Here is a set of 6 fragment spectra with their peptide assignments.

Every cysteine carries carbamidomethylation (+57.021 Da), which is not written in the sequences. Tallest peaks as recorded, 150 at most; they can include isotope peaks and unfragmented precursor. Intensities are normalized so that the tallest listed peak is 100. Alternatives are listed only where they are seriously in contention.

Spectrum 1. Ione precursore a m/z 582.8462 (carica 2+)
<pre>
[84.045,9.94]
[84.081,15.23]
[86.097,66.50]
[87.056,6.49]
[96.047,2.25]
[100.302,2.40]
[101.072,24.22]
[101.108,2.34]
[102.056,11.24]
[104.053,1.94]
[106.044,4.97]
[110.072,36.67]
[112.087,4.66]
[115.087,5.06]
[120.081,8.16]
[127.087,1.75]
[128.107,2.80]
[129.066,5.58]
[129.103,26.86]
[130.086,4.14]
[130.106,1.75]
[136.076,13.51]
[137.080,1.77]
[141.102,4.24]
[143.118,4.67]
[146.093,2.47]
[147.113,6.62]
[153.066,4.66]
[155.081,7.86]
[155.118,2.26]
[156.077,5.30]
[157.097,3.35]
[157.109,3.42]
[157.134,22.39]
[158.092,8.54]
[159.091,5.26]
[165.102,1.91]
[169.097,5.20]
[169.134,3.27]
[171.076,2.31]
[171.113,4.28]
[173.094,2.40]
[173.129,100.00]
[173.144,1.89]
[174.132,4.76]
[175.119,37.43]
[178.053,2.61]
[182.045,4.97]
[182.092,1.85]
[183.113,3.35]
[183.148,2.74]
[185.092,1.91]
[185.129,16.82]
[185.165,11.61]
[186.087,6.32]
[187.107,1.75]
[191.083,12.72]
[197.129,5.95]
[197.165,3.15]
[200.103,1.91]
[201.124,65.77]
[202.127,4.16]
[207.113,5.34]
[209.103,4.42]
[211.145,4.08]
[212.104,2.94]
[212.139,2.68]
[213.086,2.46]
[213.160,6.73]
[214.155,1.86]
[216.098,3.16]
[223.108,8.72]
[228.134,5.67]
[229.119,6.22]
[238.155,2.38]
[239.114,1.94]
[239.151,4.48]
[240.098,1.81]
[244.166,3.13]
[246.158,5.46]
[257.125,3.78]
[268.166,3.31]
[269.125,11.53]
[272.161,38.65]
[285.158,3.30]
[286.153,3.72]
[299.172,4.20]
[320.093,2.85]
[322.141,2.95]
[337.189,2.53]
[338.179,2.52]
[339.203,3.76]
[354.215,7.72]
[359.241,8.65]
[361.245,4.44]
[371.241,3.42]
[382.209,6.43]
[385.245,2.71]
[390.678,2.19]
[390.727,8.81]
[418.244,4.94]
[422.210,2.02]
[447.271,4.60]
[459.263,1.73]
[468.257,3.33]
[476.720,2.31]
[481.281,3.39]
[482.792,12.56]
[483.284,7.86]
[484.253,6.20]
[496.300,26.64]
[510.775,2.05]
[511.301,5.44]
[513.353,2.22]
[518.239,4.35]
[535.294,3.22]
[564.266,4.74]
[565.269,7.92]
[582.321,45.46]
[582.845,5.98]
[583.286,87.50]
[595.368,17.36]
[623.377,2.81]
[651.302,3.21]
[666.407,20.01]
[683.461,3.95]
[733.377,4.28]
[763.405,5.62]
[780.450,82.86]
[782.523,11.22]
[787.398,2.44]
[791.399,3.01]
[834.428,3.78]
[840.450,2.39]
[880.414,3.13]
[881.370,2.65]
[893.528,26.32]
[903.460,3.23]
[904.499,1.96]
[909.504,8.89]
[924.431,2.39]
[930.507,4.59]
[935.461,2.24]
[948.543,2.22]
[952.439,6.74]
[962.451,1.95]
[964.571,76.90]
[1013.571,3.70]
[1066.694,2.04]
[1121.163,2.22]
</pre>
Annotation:
* 86.10 = Imm-L/I
* 87.06 = Imm-N
* 110.07 = Imm-H
* 112.09 = Imm-R-NH3
* 143.12 = int VA-CO
* 157.11 = y1-H2O
* 157.13 = int AI-CO
* 158.09 = y1-NH3
* 171.11 = int VA
* 173.13 = a2
* 174.13 = a2 isotope
* 175.12 = y1
* 183.11 = b2-H2O
* 185.13 = int AI
* 186.09 = int NA
* 201.12 = b2
* 202.13 = b2 isotope
* 228.13 = int IN
* 244.17 = a3
* 246.16 = y2
* 272.16 = b3
* 285.16 = int NAV
* 299.17 = int AIN
* 359.24 = y3
* 385.25 = b4
* 390.73 = y7²⁺
* 447.27 = y8²⁺
* 481.28 = b5-H2O
* 482.79 = y9²⁺
* 496.30 = y4
* 582.85 = precursor²⁺
* 595.37 = y5
* 666.41 = y6
* 780.45 = y7
* 893.53 = y8
* 964.57 = y9
Call: TVAINAVHLAR
Confidence: very strong, 99%
Mods: none
Explained intensity: 53%

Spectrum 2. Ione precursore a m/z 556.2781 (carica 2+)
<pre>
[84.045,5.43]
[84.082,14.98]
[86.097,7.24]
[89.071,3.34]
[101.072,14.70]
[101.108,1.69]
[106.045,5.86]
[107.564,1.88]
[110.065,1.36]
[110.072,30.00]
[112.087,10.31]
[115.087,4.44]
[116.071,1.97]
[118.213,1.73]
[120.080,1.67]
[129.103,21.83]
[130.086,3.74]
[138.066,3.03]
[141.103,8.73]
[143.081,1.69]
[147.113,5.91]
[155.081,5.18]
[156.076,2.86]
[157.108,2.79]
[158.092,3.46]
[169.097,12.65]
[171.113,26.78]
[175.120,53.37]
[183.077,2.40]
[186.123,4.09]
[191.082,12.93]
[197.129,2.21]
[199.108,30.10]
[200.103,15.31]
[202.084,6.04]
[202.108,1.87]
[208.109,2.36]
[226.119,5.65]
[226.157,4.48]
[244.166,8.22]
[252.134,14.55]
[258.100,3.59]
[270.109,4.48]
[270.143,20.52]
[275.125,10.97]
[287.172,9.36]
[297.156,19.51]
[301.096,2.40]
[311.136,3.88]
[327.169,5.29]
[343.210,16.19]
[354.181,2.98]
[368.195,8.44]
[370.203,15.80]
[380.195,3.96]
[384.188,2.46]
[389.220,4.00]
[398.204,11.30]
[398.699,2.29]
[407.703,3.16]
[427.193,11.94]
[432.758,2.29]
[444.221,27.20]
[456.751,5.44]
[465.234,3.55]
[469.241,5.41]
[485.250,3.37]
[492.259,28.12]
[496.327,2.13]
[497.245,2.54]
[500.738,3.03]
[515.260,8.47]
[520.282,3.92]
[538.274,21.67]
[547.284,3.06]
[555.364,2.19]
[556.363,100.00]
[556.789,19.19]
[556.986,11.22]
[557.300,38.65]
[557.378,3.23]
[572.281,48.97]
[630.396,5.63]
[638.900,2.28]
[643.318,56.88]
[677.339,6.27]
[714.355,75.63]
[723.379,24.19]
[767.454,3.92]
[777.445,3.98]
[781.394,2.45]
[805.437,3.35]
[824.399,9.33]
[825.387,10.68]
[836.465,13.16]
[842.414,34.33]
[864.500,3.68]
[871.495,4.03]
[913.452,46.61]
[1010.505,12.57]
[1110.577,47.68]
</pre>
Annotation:
* 84.05 = Imm-Q-NH3
* 101.07 = Imm-Q
* 112.09 = Imm-R-NH3
* 115.09 = int AA-CO
* 141.10 = int PA-CO
* 143.08 = int AA
* 155.08 = int PG
* 157.11 = y1-H2O
* 158.09 = y1-NH3
* 169.10 = int PA
* 171.11 = a2
* 175.12 = y1
* 199.11 = b2
* 200.10 = int AQ
* 226.12 = int GAP
* 252.13 = b3-H2O
* 270.11 = int PGD
* 270.14 = b3
* 297.16 = int PAQ
* 368.20 = int PAQA
* 380.20 = b4-H2O
* 398.20 = b4
* 427.19 = y4-NH3
* 444.22 = y4
* 469.24 = b5
* 497.25 = y5-H2O
* 515.26 = y5
* 572.28 = y6
* 643.32 = y7
* 714.36 = y8
* 824.40 = y9-H2O
* 825.39 = y9-NH3
* 842.41 = y9
* 913.45 = y10
* 1010.51 = y11
Call: TPAQAAGAPGDR
Confidence: very strong, 99%
Mods: none
Explained intensity: 51%

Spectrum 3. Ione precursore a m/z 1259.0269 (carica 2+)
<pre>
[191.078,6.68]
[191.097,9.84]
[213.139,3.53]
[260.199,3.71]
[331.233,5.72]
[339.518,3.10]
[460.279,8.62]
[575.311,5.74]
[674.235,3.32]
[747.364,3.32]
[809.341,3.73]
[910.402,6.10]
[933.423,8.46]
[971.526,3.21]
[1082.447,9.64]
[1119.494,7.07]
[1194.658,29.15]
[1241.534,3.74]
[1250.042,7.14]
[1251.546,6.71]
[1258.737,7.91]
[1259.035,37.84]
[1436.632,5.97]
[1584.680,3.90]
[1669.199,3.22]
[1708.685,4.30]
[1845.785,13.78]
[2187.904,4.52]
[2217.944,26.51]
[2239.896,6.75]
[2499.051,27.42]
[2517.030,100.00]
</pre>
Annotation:
* 260.20 = y2
* 331.23 = y3
* 460.28 = y4
* 575.31 = y5
* 747.36 = y7
* 809.34 = b8
* 910.40 = b9
* 933.42 = y9
* 1082.45 = b11
* 1119.49 = y11
* 1250.04 = precursor-H2O²⁺
* 1259.04 = precursor²⁺
* 1584.68 = b16
* 1708.69 = y17
* 1845.79 = y18
* 2217.94 = y22
* 2239.90 = b23-H2O
Call: SPDGSVEHTGDNTTGEGEGDDEAIK
Confidence: very strong, 99%
Mods: none
Explained intensity: 43%

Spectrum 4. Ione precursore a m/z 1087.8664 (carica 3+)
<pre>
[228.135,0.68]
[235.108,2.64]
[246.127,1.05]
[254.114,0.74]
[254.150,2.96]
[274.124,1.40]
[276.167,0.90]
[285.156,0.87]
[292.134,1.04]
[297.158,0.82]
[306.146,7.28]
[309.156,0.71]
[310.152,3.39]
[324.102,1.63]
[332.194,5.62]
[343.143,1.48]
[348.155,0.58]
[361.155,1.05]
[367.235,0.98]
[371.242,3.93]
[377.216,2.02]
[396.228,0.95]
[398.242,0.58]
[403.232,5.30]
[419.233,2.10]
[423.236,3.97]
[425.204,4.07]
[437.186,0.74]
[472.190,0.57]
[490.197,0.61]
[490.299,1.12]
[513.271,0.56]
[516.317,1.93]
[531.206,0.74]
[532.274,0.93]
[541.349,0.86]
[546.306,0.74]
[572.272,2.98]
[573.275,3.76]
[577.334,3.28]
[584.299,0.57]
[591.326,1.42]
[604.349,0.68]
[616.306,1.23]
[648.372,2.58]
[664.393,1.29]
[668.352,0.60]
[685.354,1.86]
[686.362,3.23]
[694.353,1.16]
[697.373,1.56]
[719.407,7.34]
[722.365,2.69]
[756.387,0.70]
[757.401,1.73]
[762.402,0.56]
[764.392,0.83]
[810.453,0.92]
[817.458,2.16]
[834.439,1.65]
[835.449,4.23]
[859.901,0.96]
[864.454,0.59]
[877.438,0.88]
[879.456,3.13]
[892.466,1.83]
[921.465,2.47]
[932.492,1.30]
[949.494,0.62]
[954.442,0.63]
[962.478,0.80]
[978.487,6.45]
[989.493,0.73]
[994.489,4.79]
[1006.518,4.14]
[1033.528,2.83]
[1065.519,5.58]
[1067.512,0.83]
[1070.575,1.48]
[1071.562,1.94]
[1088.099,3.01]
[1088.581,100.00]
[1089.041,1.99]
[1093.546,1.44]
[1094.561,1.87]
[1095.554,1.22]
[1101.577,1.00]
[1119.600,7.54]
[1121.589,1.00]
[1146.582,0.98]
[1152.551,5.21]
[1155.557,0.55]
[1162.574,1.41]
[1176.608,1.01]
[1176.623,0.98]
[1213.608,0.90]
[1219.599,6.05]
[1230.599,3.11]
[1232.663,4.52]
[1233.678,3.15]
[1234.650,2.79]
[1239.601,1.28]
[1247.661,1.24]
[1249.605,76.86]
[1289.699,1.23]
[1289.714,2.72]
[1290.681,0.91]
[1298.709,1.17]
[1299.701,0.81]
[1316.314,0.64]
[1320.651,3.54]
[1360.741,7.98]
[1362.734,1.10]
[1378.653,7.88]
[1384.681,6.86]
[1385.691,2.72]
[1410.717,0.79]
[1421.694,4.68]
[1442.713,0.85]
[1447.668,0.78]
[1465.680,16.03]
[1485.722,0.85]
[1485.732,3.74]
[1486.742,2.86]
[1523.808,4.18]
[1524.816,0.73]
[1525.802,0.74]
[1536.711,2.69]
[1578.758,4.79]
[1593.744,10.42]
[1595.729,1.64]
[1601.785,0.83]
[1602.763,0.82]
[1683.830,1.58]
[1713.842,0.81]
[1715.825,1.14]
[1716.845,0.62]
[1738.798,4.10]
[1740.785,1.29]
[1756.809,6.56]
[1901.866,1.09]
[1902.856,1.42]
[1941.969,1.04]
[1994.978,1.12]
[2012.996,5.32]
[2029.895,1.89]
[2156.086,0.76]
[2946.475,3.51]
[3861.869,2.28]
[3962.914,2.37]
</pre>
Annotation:
* 228.14 = int LGG
* 235.11 = int AY
* 246.13 = int CL-CO
* 274.12 = int CL
* 276.17 = y2
* 285.16 = int LGGG
* 310.15 = b3
* 324.10 = int YC
* 343.14 = int CLS-H2O
* 361.16 = int CLS
* 377.22 = y3
* 423.24 = b4
* 437.19 = int YCL
* 490.20 = int CLSE
* 490.30 = y4
* 531.21 = int PSSGSD
* 577.33 = y5
* 591.33 = b6
* 616.31 = y13-H2O²⁺
* 648.37 = y6
* 719.41 = y7
* 722.37 = b7
* 762.40 = b16²⁺
* 834.44 = y8
* 835.45 = b8
* 892.47 = b9
* 921.47 = y9
* 949.49 = b10
* 978.49 = y10
* 1006.52 = b11
* 1065.52 = y11
* 1101.58 = b12-H2O
* 1119.60 = b12
* 1152.55 = y12
* 1249.61 = y13
* 1289.70 = b14
* 1360.74 = b15
* 1378.65 = y14
* 1447.67 = y15-H2O
* 1465.68 = y15
* 1523.81 = b16
* 1524.82 = b16 isotope
* 1578.76 = y16
* 1683.83 = b17
* 1738.80 = y17
* 1901.87 = y18
* 1902.86 = y18 isotope
* 1994.98 = b20-H2O
* 2013.00 = b20
Call: ATHLPAMLGGGLLGAYCLSEPSSGSDAASLTTR
Confidence: very strong, 99%
Mods: only the fixed ones
Explained intensity: 42%

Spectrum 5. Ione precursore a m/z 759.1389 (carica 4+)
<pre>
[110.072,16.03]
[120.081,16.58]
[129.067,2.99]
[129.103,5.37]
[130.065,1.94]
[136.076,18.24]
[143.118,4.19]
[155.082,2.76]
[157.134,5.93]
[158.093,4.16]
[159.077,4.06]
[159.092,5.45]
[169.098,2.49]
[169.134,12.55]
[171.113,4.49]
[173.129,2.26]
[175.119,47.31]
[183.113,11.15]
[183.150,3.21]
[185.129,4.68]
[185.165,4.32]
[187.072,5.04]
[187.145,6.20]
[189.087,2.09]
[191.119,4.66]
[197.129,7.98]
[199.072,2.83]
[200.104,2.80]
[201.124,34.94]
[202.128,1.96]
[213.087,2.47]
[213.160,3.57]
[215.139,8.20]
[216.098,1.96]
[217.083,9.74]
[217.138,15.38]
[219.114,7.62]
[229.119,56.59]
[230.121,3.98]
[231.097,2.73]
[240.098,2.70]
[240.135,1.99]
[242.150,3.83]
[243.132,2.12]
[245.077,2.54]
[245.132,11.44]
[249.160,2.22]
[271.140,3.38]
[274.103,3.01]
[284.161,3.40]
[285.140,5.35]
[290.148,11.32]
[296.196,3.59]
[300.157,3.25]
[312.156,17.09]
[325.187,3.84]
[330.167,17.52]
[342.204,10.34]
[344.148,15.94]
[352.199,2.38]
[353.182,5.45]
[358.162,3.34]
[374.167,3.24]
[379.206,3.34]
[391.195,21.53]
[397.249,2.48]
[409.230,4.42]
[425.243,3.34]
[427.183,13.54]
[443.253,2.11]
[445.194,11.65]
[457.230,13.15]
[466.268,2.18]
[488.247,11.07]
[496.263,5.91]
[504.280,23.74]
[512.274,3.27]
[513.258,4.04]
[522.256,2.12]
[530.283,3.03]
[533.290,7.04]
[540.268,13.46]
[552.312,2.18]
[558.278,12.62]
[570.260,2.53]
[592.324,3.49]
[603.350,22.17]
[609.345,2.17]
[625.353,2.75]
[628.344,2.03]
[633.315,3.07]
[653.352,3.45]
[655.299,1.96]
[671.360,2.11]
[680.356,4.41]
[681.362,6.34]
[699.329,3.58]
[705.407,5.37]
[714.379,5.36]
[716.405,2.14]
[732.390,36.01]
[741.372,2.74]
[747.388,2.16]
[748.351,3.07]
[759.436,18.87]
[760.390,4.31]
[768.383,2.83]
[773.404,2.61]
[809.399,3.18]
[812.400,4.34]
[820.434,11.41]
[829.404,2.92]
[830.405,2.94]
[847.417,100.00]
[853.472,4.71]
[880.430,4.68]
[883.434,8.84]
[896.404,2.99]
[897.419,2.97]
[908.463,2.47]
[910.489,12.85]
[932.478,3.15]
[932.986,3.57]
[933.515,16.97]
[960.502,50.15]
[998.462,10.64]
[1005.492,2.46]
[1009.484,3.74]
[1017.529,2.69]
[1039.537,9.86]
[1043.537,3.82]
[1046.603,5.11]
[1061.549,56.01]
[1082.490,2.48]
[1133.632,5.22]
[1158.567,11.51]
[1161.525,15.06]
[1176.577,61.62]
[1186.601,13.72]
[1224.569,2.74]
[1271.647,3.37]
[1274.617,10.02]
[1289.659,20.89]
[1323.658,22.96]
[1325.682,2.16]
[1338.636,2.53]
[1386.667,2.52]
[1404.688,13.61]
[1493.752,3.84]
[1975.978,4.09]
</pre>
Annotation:
* 110.07 = Imm-H
* 120.08 = Imm-F
* 158.09 = y1-NH3
* 175.12 = y1
* 200.10 = b2
* 271.14 = b3
* 352.20 = b4-H2O
* 353.18 = b4-NH3
* 409.23 = y3
* 466.27 = b5-NH3
* 496.26 = y4
* 552.31 = b6-H2O
* 592.32 = y5-NH3
* 609.35 = y5
* 681.36 = b7-H2O
* 741.37 = y20³⁺
* 747.39 = y13²⁺
* 853.47 = y7
* 910.49 = y8
* 932.48 = y17²⁺
* 932.99 = y17²⁺ isotope
* 1039.54 = y9
* 1186.60 = y10
* 1323.66 = y11
* 1493.75 = y13
Call: QAAVLSELTEQGELAGIHFEGPFISPHR
Confidence: strong, 90%
Mods: none
Explained intensity: 15%

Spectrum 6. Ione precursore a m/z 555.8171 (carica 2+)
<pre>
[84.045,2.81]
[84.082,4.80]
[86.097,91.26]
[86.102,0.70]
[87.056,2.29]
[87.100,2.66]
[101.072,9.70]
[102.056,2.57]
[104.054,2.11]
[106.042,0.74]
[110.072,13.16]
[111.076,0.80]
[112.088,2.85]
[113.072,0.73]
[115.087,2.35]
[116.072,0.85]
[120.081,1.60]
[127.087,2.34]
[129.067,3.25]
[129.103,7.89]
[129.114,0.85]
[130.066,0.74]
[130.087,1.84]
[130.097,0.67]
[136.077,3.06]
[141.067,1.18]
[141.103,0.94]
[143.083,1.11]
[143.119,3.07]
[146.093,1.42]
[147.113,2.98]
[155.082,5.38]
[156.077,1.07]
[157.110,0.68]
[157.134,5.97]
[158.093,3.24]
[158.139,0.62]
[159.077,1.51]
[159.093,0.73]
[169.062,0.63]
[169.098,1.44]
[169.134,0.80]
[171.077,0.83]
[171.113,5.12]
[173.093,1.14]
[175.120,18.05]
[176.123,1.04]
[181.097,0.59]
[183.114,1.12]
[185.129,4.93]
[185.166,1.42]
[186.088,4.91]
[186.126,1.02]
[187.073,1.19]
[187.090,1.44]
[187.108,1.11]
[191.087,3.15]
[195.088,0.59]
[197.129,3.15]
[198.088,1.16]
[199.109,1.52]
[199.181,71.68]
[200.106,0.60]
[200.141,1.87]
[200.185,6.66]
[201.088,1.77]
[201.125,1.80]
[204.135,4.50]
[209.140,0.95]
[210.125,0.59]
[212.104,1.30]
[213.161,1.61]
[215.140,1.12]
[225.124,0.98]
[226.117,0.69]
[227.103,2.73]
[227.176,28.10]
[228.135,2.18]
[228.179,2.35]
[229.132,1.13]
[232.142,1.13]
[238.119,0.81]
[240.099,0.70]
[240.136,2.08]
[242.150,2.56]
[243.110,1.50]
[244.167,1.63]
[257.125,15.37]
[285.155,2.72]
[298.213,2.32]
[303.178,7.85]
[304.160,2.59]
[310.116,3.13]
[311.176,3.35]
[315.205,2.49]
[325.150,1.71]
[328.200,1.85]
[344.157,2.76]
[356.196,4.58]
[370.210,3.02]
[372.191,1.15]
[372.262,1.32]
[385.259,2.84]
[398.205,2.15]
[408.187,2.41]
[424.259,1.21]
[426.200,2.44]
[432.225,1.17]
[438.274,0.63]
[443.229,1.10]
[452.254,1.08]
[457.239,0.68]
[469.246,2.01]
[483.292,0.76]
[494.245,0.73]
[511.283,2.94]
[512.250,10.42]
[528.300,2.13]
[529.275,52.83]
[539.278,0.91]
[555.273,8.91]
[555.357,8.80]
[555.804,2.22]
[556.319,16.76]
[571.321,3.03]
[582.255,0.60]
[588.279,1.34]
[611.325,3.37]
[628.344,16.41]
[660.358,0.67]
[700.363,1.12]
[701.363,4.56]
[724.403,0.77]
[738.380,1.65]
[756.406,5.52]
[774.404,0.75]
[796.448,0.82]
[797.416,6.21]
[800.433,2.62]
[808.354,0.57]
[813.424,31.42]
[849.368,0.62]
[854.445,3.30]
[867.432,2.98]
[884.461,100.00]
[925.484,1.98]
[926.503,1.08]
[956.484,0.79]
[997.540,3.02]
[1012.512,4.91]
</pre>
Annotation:
* 84.05 = Imm-E-H2O
* 86.10 = Imm-L/I
* 87.10 = Imm-L/I isotope
* 101.07 = Imm-Q
* 102.06 = Imm-E
* 112.09 = Imm-R-NH3
* 129.07 = int AG
* 129.11 = Imm-R
* 157.11 = y1-H2O
* 157.13 = int IA-CO
* 158.09 = y1-NH3
* 158.14 = int IA-CO isotope
* 159.08 = int EG-CO
* 169.06 = int EG-H2O
* 169.13 = int VP-CO
* 175.12 = y1
* 176.12 = y1 isotope
* 185.13 = int IA
* 186.09 = int GQ
* 187.07 = int EG
* 187.09 = int GQ isotope
* 197.13 = int VP
* 199.11 = int PE-CO
* 199.18 = a2
* 200.14 = int QV-CO
* 200.19 = a2 isotope
* 227.10 = int PE
* 227.18 = b2
* 228.14 = int QV
* 228.18 = b2 isotope
* 229.13 = y2-NH3
* 242.15 = int IAG
* 257.13 = int AGQ
* 285.16 = int GQV
* 298.21 = b3
* 303.18 = y3
* 356.20 = int AGQV
* 370.21 = int IAGQ
* 432.23 = y4
* 483.29 = b5
* 512.25 = y5-NH3
* 529.28 = y5
* 628.34 = y6
* 756.41 = y7
* 813.42 = y8
* 867.43 = y9-NH3
* 884.46 = y9
* 997.54 = y10
Call: LIAGQVPEGAR
Confidence: very strong, 99%
Mods: none
Explained intensity: 71%

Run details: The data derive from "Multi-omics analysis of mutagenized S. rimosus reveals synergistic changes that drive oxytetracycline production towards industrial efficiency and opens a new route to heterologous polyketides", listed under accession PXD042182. Derived from Streptomyces rimosus subsp. rimosus. Digestion enzyme: trypsin. These spectra were measured on Q Exactive HF. These are deconvoluted peaks, so an ion of higher charge, the precursor included, can appear at its 1+ m/z.